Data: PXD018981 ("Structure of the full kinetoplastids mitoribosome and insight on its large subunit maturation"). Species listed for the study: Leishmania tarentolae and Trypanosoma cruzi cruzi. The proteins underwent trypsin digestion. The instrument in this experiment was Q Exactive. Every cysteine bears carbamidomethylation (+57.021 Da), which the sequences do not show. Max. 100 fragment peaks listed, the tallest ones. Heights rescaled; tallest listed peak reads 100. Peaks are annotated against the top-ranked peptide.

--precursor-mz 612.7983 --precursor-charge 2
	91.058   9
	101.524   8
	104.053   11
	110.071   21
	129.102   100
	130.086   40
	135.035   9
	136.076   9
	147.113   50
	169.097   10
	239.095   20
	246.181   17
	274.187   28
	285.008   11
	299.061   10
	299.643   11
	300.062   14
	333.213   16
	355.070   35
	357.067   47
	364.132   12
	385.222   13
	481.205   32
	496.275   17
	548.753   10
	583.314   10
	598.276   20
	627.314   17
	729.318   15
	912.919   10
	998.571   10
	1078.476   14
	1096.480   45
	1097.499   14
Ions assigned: 147.11 [y1 +K] | 246.18 [y2 +V] | 333.21 [y3 +S] | 496.28 [y4 +Y] | 627.31 [y5 +M] | 1096.48 [y10] | 548.75 [y10++] | 598.28 [b6] | 299.64 [b6++] | 729.32 [b7 +M] | 1078.48 [b10 +YSV] | 129.10 [y1-H2O] | 130.09 [y1-NH3] | 169.10 [b2-NH3] | 481.21 [b9-H2O++] | 104.05 [immonium M] | 110.07 [immonium H] | 136.08 [immonium Y]
Call: KGGSMHMYSVK
Estimated probability: 99%
Bond coverage: 6 of 10 | Measured neutral mass: 1223.582 Da | Order taken from the database: G2-H6